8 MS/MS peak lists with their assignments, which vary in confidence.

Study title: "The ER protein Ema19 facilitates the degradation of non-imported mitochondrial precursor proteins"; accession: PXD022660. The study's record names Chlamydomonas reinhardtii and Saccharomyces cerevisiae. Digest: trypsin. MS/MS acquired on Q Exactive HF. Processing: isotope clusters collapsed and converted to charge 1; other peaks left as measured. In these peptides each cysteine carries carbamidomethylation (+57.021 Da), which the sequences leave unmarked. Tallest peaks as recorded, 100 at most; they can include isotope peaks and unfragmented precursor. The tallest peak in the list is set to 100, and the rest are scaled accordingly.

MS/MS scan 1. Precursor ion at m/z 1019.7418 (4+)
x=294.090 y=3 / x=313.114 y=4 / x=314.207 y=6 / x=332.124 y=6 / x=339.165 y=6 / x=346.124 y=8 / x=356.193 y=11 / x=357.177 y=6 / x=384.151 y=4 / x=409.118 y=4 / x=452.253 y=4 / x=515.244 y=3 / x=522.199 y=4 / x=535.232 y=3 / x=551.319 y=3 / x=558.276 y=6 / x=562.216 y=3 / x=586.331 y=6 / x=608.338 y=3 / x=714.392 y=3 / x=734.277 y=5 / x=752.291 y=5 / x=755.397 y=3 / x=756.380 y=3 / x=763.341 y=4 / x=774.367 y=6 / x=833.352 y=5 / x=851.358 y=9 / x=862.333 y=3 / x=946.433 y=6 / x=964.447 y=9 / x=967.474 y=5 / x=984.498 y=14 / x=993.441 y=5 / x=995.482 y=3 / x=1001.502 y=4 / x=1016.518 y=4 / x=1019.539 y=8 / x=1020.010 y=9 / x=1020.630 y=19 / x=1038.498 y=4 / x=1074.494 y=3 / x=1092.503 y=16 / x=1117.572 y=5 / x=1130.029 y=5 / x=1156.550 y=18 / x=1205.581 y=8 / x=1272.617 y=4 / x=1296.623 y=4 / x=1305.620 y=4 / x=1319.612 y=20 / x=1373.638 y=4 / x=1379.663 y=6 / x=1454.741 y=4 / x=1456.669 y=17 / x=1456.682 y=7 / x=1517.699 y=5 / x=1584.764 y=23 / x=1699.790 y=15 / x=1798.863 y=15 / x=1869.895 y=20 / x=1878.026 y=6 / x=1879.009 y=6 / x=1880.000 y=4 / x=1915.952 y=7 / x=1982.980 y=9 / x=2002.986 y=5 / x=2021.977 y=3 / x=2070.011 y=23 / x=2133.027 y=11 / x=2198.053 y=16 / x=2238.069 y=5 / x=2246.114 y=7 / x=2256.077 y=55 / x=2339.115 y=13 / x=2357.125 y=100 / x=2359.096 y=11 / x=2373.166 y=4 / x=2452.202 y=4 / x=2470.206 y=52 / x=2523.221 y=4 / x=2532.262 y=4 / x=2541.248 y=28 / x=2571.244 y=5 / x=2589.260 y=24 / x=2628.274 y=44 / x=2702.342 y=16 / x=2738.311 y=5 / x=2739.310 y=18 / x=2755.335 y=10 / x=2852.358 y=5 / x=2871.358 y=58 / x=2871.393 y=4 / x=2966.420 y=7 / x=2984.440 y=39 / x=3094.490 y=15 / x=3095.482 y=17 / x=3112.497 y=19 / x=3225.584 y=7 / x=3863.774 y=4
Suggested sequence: none found

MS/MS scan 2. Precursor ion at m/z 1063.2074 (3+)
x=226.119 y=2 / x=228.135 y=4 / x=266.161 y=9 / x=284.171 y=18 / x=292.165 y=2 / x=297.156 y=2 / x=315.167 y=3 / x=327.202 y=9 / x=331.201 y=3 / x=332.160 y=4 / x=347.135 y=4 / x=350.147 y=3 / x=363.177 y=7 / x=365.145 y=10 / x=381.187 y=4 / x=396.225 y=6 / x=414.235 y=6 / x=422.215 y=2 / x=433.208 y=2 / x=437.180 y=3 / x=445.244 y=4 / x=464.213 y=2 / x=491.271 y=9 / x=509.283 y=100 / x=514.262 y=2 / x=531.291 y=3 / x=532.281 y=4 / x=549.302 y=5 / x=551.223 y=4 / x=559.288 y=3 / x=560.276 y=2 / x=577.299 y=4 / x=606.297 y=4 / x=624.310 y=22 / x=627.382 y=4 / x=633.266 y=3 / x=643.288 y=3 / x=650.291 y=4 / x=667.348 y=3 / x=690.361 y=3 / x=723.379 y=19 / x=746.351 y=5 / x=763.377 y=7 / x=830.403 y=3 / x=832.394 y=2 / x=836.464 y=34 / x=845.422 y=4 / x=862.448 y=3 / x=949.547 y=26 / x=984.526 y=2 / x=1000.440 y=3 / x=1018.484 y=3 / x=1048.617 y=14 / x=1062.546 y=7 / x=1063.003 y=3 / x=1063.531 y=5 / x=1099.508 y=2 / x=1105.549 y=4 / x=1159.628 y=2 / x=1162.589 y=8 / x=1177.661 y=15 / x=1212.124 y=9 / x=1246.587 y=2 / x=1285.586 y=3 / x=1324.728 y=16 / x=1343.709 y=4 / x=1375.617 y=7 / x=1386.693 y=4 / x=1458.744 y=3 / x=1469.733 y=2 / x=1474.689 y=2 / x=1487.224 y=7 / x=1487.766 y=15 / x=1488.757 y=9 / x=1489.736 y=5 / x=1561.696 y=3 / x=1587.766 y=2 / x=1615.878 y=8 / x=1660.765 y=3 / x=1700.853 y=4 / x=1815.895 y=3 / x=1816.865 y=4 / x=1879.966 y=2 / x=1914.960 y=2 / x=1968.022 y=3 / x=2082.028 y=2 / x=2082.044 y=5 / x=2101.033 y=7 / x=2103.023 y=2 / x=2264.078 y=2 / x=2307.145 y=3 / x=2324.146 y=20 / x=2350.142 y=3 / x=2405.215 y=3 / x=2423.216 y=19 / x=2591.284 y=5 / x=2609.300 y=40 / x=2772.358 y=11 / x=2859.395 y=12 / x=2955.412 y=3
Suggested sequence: VLNSYWVNQDSTYKYFEVILVDPQHK as its M+2 isotope
Match confidence: very strong, 99%
Modified residues: none
Chemical formula: C149H217N35O43
Monoisotopic mass: 3184.5870 Da
Backbone bonds with an ion: 20 of 25
Labelled peaks: internal PQ at 226.12 | internal LN at 228.14 | y2-H2O at 266.16 | y2 at 284.17 | internal YK at 292.17 | internal LNS-H2O at 297.16 | internal LNS at 315.17 | b3 at 327.20 | internal NSY-H2O at 347.14 | internal YW at 350.15 | internal PQH at 363.18 | internal NSY at 365.15 | b4-H2O at 396.23 | b4 at 414.24 | internal SYW at 437.18 | y4-H2O at 491.27 | y4 at 509.28 | a5 at 549.30 | internal NSYW at 551.22 | b5-H2O at 559.29 | b5-NH3 at 560.28 | b5 at 577.30 | y5-H2O at 606.30 | y5 at 624.31 | y6 at 723.38 | b6-NH3 at 746.35 | b6 at 763.38 | y7 at 836.46 | b7-NH3 at 845.42 | b7 at 862.45 | y8 at 949.55 | y9 at 1048.62 | y18^2 at 1105.55 | y10-H2O at 1159.63 | y19^2 at 1162.59 | y10 at 1177.66 | y20^2 at 1212.12 | y11 at 1324.73 | y22^2 at 1386.69 | y24^2 at 1487.22 | y12 at 1487.77 | y12 13C at 1488.76 | y13 at 1615.88 | y15 at 1879.97 | y17 at 2082.04 | y19-NH3 at 2307.15 | y19 at 2324.15 | b19 at 2350.14 | y20-H2O at 2405.22 | y20 at 2423.22 | y21-H2O at 2591.28 | y21 at 2609.30 | y22 at 2772.36 | y23 at 2859.40 | y24-H2O at 2955.41

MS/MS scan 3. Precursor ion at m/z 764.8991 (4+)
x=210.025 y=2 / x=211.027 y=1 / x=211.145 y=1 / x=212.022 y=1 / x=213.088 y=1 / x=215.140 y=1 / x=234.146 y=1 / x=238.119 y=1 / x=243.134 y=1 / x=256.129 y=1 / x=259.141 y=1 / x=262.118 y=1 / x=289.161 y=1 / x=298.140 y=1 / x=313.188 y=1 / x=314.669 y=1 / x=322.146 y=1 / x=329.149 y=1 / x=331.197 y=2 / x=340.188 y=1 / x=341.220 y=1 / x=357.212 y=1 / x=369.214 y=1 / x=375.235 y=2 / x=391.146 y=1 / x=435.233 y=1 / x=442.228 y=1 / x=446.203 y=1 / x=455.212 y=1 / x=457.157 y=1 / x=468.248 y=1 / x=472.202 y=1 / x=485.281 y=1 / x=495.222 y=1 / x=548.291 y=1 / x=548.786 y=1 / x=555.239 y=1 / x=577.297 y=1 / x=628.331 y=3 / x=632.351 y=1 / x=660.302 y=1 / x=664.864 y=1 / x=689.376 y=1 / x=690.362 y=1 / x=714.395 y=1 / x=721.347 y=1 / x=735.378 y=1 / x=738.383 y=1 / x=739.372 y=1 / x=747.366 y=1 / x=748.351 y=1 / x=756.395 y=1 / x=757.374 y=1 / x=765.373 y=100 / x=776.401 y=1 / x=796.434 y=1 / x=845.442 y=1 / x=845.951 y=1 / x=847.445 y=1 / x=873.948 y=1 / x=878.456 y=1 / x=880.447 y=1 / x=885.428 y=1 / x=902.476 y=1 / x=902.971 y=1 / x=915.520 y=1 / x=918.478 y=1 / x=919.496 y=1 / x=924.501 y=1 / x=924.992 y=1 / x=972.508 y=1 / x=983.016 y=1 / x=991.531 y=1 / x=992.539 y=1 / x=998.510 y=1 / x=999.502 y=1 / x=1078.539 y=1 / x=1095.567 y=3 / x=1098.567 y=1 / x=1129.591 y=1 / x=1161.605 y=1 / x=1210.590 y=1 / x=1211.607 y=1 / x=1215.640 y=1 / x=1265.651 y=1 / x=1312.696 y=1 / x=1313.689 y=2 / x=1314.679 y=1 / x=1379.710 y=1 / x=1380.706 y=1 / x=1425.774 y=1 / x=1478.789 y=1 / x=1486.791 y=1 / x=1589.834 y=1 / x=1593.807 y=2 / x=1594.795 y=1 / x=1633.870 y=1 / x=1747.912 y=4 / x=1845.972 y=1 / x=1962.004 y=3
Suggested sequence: ASPLPASKRPEPAPSFNVDPLEQPAEPSK
Match confidence: very strong, 99%
Modified residues: none
Chemical formula: C136H214N36O44
Monoisotopic mass: 3055.5615 Da
Backbone bonds with an ion: 13 of 28
Protein match: Acetolactate synthase catalytic subunit, mitochondrial (ILV2, P07342)
Protein positions: 46-74
Taxon: Saccharomyces cerevisiae
Labelled peaks: internal PL at 211.15 | internal DP at 213.09 | internal LE-CO at 215.14 | y2 at 234.15 | b3-H2O at 238.12 | internal LE at 243.13 | b3 at 256.13 | internal FN at 262.12 | internal EPA at 298.14 | y3-H2O at 313.19 | y6^2 at 314.67 | y3 at 331.20 | internal PLE at 340.19 | a4 at 341.22 | b4 at 369.21 | y4-H2O at 442.23 | internal PSFN at 446.20 | internal DPLE at 455.21 | internal PLEQ at 468.25 | y10^2 at 548.29 | y6 at 628.33 | internal PSFNVD at 660.30 | y7-H2O at 738.38 | y7 at 756.40 | y8 at 885.43 | b19-H2O^2 at 972.51 | y9 at 998.51 | y10-NH3 at 1078.54 | y10 at 1095.57 | y11 at 1210.59 | b15 at 1486.79 | b16 at 1633.87 | b17 at 1747.91 | b19 at 1962.00

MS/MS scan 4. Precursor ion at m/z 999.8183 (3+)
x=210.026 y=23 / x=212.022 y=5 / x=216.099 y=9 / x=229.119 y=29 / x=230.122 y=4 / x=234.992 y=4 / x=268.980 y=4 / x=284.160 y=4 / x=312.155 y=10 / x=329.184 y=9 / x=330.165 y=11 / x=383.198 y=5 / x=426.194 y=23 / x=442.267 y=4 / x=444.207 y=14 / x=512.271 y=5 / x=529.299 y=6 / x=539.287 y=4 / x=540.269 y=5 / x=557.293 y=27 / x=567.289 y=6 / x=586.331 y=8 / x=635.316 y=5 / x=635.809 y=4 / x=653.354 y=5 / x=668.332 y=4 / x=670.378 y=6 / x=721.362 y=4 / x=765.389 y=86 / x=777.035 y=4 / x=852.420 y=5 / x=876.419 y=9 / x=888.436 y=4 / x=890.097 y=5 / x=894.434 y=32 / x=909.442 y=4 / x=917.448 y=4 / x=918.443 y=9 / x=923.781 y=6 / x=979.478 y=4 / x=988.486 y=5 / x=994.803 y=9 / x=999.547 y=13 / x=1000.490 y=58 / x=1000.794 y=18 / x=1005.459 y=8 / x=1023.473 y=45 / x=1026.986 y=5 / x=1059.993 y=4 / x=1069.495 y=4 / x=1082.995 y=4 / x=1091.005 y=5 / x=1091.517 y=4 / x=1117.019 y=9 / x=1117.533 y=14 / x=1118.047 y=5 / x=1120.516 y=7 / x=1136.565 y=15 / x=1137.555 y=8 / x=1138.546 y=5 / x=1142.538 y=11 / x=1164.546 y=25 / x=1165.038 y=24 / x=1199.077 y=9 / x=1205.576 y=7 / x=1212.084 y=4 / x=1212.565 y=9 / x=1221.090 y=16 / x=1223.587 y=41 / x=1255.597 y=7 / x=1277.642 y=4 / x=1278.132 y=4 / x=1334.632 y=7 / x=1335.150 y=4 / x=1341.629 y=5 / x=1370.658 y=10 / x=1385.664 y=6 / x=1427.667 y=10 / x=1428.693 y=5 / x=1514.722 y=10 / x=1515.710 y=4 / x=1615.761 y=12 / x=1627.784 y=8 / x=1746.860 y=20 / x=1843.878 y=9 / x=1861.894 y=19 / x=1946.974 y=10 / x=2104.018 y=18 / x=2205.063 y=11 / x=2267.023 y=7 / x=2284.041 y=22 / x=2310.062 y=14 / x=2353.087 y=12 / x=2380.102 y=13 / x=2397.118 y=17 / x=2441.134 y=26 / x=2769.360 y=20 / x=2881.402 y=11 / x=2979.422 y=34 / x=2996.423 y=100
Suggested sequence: DLTNLLFETALLTSGFSLEEPTSFASR plus a calcium ion in place of two protons (+37.947 Da), site not determined
Match confidence: strong, 90%
Protein match: ATP-dependent molecular chaperone HSC82 (HSC82, P15108)
Protein positions: 637-663
Taxon: Saccharomyces cerevisiae
Labelled peaks: internal TN at 216.10 | b2 at 229.12 | b2 13C at 230.12 | b3-H2O at 312.16 | internal LTN at 329.18 | b3 at 330.17 | y7^2 at 383.20 | b4-H2O at 426.19 | internal LTNL at 442.27 | b4 at 444.21 | a5 at 529.30 | b5-H2O at 539.29 | b5-NH3 at 540.27 | b5 at 557.29 | y5 at 567.29 | b6-NH3 at 653.35 | y6 at 668.33 | b6 at 670.38 | y7 at 765.39 | y8-H2O at 876.42 | y24^3 at 890.10 | y8 at 894.43 | y25^3 at 923.78 | y9-H2O at 1005.46 | y9 at 1023.47 | y20^2 at 1091.01 | y10 at 1136.57 | y21^2 at 1164.55 | y21^2 13C at 1165.04 | y11-H2O at 1205.58 | y22-H2O^2 at 1212.08 | y22-NH3^2 at 1212.57 | y22^2 at 1221.09 | y11 at 1223.59 | y23^2 at 1277.64 | y24^2 at 1334.63 | y12 at 1370.66 | y13 at 1427.67 | y14 at 1514.72 | y15 at 1615.76 | b15 at 1627.78 | b17-H2O at 1843.88 | b17 at 1861.89 | b19 at 2104.02 | y21-H2O at 2310.06 | y22 at 2441.13 | y25 at 2769.36

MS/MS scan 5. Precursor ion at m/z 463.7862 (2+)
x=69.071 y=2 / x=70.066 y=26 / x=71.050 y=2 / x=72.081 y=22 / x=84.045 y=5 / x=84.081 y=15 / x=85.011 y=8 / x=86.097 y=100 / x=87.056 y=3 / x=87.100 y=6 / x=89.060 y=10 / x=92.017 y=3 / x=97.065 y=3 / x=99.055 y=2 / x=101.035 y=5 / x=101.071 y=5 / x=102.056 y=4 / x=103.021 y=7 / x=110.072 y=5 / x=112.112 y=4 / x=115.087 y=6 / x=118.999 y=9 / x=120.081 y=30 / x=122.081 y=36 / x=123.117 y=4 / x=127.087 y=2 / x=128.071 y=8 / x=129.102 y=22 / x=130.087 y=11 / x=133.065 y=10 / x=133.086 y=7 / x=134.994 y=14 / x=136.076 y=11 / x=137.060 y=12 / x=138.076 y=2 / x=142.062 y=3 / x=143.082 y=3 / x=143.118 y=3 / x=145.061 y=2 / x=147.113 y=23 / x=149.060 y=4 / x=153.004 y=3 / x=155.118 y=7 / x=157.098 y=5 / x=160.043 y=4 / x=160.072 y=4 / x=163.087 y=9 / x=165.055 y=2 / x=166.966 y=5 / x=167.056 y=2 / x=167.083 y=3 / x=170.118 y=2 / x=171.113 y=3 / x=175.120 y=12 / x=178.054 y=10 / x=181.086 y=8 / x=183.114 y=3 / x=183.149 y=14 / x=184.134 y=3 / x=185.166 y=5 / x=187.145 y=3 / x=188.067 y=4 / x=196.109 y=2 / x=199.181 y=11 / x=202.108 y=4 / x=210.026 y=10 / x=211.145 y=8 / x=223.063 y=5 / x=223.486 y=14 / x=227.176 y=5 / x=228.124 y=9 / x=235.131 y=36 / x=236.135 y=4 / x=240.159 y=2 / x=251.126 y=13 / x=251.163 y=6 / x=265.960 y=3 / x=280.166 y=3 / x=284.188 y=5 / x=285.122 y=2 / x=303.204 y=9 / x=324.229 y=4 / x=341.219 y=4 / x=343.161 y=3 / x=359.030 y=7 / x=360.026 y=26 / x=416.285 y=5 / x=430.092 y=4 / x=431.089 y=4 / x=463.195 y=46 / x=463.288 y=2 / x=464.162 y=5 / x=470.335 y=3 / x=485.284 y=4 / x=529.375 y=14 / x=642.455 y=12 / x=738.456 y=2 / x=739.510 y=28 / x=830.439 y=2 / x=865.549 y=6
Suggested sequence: [Carbamyl]-GSPLLIGVK
Match confidence: strong, 85%
Modified residues: carbamylation on the N-terminus
Chemical formula: C42H75N11O12
Monoisotopic mass: 925.5597 Da
Backbone bonds with an ion: 7 of 8
Protein match: Glutamine--fructose-6-phosphate aminotransferase [isomerizing] (GFA1, P14742)
Protein positions: 198-206
Taxon: Saccharomyces cerevisiae
Labelled peaks: Imm-P at 70.07 | Imm-V at 72.08 | Imm-K-NH3 at 84.08 | Imm-L/I at 86.10 | Imm-L/I 13C at 87.10 | b1 at 101.04 | y1-H2O at 129.10 | y1-NH3 at 130.09 | y1 at 147.11 | a2 at 160.07 | b2 at 188.07 | b3 at 285.12 | y3 at 303.20 | internal PLL at 324.23 | y4 at 416.29 | y5 at 529.38 | y6 at 642.46 | y7 at 739.51

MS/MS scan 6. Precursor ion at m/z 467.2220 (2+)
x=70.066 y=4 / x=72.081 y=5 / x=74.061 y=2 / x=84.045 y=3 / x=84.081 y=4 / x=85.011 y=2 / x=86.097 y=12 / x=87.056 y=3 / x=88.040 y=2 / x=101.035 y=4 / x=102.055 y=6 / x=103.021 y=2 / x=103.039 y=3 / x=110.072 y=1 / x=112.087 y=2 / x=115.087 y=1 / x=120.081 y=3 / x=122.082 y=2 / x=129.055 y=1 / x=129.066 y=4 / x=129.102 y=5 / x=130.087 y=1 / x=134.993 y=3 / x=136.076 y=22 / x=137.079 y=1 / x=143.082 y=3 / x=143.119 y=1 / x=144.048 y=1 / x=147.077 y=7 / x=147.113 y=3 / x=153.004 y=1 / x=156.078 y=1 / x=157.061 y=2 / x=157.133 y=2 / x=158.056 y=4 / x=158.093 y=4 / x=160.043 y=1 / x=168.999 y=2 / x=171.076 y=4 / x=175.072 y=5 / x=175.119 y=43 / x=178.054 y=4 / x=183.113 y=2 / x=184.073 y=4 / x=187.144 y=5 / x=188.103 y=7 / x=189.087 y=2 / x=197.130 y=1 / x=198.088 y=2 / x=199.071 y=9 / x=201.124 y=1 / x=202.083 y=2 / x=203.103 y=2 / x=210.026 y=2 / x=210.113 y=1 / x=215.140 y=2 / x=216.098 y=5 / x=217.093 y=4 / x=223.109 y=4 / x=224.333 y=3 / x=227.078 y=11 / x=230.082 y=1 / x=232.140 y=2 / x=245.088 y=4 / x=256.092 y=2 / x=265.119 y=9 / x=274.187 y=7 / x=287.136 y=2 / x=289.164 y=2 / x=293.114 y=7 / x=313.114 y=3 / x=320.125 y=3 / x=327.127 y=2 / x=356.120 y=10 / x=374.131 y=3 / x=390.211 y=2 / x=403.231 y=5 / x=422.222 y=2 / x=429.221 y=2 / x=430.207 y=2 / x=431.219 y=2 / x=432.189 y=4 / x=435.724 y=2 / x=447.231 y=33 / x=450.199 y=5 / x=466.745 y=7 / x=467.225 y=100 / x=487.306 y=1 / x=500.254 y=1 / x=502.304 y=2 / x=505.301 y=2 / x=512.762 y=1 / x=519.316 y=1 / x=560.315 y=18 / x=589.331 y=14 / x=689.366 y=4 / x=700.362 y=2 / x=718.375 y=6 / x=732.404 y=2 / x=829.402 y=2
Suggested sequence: [Carbamyl]-GGSEIGTNR
Match confidence: strong, 85%
Modified residues: carbamylation on the N-terminus
Chemical formula: C35H60N14O16
Monoisotopic mass: 932.4312 Da
Backbone bonds with an ion: 8 of 8
Labelled peaks: Imm-T at 74.06 | Imm-E-H2O at 84.05 | Imm-L/I at 86.10 | Imm-N at 87.06 | b1 at 101.04 | Imm-E at 102.06 | Imm-R-NH3 at 112.09 | b2 at 158.06 | y1-NH3 at 158.09 | y1 at 175.12 | a3 at 217.09 | b3-H2O at 227.08 | b3 at 245.09 | y2 at 289.16 | b4-H2O at 356.12 | b4 at 374.13 | y3 at 390.21 | y4-H2O at 429.22 | y4-NH3 at 430.21 | y4 at 447.23 | p^2 at 467.23 | y5 at 560.32 | y6 at 689.37

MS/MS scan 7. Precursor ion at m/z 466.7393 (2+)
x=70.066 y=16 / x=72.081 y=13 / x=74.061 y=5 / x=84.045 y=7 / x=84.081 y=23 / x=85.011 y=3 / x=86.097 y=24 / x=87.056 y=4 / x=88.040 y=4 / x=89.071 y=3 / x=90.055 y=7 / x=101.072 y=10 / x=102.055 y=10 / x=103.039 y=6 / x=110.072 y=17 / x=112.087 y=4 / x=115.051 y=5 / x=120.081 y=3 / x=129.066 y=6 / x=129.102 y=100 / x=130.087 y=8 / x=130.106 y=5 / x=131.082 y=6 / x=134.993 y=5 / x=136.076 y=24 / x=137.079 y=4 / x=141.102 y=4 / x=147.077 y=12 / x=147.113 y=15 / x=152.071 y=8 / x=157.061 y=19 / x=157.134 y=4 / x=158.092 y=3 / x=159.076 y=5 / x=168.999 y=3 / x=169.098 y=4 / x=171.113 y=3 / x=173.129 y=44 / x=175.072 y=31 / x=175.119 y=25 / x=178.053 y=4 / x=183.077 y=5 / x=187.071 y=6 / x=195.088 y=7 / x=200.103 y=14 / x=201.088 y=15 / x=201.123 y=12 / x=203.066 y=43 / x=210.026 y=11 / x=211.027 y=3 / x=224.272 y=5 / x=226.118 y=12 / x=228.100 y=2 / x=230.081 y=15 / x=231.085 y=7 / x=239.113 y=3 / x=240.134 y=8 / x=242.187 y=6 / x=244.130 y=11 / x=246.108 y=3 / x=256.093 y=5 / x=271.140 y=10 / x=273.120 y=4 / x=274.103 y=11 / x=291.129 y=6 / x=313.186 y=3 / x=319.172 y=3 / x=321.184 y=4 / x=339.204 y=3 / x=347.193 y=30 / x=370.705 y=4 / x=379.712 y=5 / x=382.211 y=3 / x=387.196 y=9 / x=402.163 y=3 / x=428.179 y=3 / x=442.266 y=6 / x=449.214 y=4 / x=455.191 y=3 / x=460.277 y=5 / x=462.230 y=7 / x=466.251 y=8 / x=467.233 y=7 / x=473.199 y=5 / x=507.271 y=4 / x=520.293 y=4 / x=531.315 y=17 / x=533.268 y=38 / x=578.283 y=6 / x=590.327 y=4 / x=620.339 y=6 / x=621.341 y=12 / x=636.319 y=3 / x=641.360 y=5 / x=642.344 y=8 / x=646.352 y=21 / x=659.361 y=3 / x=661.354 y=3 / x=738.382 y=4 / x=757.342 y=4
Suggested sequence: SDAQAIKEA
Match confidence: very strong, 99%
Modified residues: none
Chemical formula: C38H65N11O16
Monoisotopic mass: 931.4611 Da
Backbone bonds with an ion: 6 of 8
Protein match: Small ribosomal subunit protein uS2A (RPS0A, P32905)
Protein positions: 128-136
Taxon: Saccharomyces cerevisiae
Labelled peaks: Imm-E-H2O at 84.05 | Imm-K-NH3 at 84.08 | Imm-L/I at 86.10 | Imm-D at 88.04 | y1 at 90.06 | Imm-Q at 101.07 | Imm-E at 102.06 | a2 at 175.07 | y2-H2O at 201.09 | b2 at 203.07 | a3 at 246.11 | b3-H2O at 256.09 | internal AQA at 271.14 | b3 at 274.10 | internal QAI at 313.19 | y6-H2O^2 at 321.18 | y3 at 347.19 | b4 at 402.16 | y4-H2O at 442.27 | b5-H2O at 455.19 | y4 at 460.28 | b5 at 473.20 | y5 at 531.32 | y6-H2O at 641.36 | y6-NH3 at 642.34

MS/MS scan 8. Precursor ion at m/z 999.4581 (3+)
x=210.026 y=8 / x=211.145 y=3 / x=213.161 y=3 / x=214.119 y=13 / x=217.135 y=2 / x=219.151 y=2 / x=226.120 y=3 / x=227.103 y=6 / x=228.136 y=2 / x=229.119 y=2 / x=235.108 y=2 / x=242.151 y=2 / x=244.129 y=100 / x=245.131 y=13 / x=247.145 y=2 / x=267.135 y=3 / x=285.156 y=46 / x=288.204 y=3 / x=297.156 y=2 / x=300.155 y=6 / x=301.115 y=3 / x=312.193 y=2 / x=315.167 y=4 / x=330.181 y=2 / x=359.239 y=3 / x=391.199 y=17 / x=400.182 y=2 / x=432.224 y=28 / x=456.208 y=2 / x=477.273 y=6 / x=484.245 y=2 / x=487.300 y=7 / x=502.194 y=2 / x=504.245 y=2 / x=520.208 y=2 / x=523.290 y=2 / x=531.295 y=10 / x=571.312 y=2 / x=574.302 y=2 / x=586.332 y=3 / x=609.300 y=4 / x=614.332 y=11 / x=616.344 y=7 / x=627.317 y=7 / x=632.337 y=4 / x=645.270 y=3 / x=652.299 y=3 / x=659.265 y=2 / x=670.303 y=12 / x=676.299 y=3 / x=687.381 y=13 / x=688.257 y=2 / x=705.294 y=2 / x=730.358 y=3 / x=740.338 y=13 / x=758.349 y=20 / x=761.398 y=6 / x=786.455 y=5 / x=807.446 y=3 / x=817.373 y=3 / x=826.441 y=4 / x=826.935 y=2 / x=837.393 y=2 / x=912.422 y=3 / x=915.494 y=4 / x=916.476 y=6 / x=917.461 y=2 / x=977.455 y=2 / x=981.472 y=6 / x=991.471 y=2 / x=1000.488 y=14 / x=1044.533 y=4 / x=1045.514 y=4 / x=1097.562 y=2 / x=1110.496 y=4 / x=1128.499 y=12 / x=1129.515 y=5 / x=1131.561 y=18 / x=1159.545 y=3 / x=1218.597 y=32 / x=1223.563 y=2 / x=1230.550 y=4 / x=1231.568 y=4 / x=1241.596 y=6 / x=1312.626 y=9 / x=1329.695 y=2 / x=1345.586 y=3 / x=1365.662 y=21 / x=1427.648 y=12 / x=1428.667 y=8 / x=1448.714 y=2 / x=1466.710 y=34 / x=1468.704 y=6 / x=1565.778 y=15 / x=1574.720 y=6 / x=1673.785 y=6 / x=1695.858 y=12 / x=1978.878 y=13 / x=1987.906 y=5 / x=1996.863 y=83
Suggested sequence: LGLGGGGDMPGSELADFVENADGFAEVFPQ
Match confidence: strong, 90%
Modified residues: none
Chemical formula: C132H194N32O46S
Monoisotopic mass: 2995.3546 Da
Backbone bonds with an ion: 12 of 29
Labelled peaks: y2-H2O at 226.12 | y2-NH3 at 227.10 | internal GLG at 228.14 | y2 at 244.13 | y2 13C at 245.13 | internal GLGG at 285.16 | internal LAD at 300.16 | internal NAD at 301.12 | y3 at 391.20 | b8-H2O at 609.30 | b8 at 627.32 | a9 at 730.36 | b9-H2O at 740.34 | b9 at 758.35 | b10-H2O at 837.39 | b11 at 912.42 | b13-H2O at 1110.50 | b13 at 1128.50 | b14-H2O at 1223.56 | b14 at 1241.60 | b15 at 1312.63 | b16 at 1427.65 | b17 at 1574.72 | b18 at 1673.79 | b21 at 1987.91